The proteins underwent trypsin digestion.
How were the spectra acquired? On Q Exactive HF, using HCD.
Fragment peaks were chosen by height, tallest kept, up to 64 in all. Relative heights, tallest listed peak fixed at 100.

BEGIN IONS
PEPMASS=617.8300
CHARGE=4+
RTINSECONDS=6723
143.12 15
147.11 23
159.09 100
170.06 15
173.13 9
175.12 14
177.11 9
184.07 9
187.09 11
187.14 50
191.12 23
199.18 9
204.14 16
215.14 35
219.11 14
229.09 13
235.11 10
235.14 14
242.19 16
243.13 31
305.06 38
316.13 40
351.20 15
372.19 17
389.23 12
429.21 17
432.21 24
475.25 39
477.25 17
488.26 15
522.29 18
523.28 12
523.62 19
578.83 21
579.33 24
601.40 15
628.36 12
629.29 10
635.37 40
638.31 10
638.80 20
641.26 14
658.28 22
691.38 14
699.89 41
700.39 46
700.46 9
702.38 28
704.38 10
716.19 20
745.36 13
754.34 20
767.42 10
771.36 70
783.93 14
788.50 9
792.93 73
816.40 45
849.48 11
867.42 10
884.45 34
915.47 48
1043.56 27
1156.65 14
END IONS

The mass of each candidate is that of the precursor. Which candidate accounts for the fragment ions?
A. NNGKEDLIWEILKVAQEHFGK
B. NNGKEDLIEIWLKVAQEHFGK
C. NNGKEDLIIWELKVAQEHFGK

A, sequence NNGKEDLIWEILKVAQEHFGK. Totals of matched b and y ions: 19 for A, 17 for B and 17 for C.

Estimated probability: 99%
Matched peaks:
- imm(W), 159.09
- y13^2, 792.93
- b7, 771.36
- y8, 915.47
- y12^2+i, 700.39
- y7, 816.40
- y12^2, 699.89
- int(WE), 316.13
- y11^2, 635.37
- int(EI-CO), 215.14
- b8, 884.45
- int(EI), 243.13
- y9, 1043.56
- y10^2+i, 579.33
- y1, 147.11
- b6, 658.28
- y10^2, 578.83
- b7-NH3, 754.34
- y9^2, 522.29
- int(IWE), 429.21
- int(LK), 242.19
- y2, 204.14
- y4, 488.26
- y3, 351.20
- b6-NH3, 641.26
- y10, 1156.65
- y13-H2O^2, 783.93
- y12-NH3^2, 691.38
- b2, 229.09
- y6, 745.36
- y14^2, 849.48
- b8-NH3, 867.42
- b12-H2O^2, 704.38